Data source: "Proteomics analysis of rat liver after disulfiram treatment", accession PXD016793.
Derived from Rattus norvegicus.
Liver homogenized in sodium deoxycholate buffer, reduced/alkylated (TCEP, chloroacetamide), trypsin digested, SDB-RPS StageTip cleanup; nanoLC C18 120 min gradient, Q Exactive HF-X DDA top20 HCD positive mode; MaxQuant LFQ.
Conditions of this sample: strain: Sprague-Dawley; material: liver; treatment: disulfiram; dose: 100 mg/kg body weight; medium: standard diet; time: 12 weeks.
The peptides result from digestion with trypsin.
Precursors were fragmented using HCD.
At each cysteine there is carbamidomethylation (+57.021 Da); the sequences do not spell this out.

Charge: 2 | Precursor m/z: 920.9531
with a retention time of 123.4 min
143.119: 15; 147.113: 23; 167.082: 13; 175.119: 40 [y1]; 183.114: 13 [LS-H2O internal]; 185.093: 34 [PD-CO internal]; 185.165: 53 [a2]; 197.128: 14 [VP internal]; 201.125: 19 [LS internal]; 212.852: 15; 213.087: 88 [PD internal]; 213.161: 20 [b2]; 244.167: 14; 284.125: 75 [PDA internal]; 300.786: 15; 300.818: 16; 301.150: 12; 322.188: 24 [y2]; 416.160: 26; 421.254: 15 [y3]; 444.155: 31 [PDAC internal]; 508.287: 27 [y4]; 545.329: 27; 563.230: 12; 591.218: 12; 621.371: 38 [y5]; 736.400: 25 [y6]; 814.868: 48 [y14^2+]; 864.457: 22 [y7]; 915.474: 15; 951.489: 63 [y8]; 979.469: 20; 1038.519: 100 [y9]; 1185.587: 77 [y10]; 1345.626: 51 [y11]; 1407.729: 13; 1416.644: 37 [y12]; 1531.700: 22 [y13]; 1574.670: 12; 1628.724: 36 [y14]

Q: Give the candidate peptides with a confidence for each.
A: LVPDACFSSQDLSVFR (confident, 99%)

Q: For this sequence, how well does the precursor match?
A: The error is +4.9 ppm, given a calculated m/z of 920.9485.